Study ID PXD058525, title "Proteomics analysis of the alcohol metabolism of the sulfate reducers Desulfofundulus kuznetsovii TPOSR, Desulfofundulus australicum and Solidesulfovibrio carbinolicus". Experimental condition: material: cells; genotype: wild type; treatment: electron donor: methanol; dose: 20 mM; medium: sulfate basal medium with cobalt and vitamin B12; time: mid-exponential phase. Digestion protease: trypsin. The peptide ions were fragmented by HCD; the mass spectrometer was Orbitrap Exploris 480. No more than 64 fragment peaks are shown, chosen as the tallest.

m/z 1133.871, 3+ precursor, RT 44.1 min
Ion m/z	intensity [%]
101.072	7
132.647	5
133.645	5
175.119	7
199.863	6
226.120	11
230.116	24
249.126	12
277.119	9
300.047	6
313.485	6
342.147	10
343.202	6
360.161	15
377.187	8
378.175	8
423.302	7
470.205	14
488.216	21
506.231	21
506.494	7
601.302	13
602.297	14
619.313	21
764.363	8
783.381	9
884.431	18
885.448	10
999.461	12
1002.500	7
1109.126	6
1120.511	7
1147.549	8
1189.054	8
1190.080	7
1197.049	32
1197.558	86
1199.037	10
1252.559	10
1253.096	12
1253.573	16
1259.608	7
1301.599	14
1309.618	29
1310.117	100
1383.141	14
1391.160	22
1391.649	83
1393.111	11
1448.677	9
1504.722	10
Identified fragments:
| m/z | ion |
|---|---|
| 175.12 | y1 |
| 783.38 | y6 |
| 884.43 | y7 |
| 999.46 | y8 |
| 1259.61 | y10 |
| 1197.05 | y20^2+ |
| 1309.62 | y22^2+ |
| 1391.16 | y23^2+ |
| 277.12 | b2 |
| 506.23 | b4 |
| 619.31 | b5 |
| 1252.56 | y21-NH3^2+ |
| 360.16 | b3-H2O |
| 488.22 | b4-H2O |
| 601.30 | b5-H2O |
| 764.36 | b6-H2O |
| 249.13 | a2 |
| 343.20 | internal-TQI |
| 377.19 | internal-FTQ |
| 101.07 | imm Q |
| 1197.56 | y20^2+ 13C |
Match: EFTQIYPQPGWVEHNANEIFDTQSYVMR
Confidence: strong, 90%
Modifications: none; Chemical formula: C154H219N39O47S; Matched intensity: 45%; Backbone bonds with an ion: 10 of 27; Source protein: Glycerol kinase (glpK, A0A4P6I2I3); Residues: 33-60; Order not shown by the fragments: E1-F2, T3-Q4, P7-Q8, P9-E18, I19-F20, Q23-M27